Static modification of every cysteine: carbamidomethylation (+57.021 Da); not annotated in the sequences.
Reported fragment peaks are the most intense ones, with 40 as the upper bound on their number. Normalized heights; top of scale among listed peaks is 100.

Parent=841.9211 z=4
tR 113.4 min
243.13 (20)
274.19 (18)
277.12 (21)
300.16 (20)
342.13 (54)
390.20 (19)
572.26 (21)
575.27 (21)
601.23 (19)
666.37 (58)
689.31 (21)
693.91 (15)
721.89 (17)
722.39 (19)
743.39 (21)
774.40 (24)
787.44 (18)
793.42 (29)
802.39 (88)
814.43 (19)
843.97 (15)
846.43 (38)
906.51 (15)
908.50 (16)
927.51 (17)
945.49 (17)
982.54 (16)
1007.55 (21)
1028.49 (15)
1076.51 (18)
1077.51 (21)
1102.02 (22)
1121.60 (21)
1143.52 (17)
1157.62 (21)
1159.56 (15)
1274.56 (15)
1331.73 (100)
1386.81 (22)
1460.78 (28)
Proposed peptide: SHHNVGGLPEDMQFELIEPLNTLFKDEVR (confident)
Molecular formula: C149H230N40O47S
Calculated mass: 3363.6558 Da
Precursor error: -0.1 ppm
Cleavages seen: 16 of 28
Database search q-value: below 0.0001
Protein: GMP synthase [glutamine-hydrolyzing] (guaA, Q8DU81)
Measured neutral mass: 3363.655 Da
Fragment assignments:
y(2): 274.19
y(6): 793.42
y(7): 906.51
y(8): 1007.55
y(9): 1121.60
y(11): 1331.73
y(11) 2+: 666.37
y(12): 1460.78
y(13) 2+: 787.44
y(14) 2+: 843.97
y(15) 2+: 908.50
b(5): 575.27
b(7): 689.31
b(8): 802.39
b(10): 1028.49
b(11): 1143.52
b(11) 2+: 572.26
b(12): 1274.56
y(12)-H2O 2+: 721.89
y(12)-NH3 2+: 722.39
a(8): 774.40
internal-EL: 243.13
internal-FE: 277.12
internal-PED: 342.13
internal-FEL: 390.20
internal-PEDMQ: 601.23

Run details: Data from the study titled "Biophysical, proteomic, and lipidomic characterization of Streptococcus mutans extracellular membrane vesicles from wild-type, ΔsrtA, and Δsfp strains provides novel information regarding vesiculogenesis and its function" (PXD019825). Organism of origin: Streptococcus mutans serotype C. The digestion used trypsin. Tandem mass spectra were obtained on Q Exactive HF.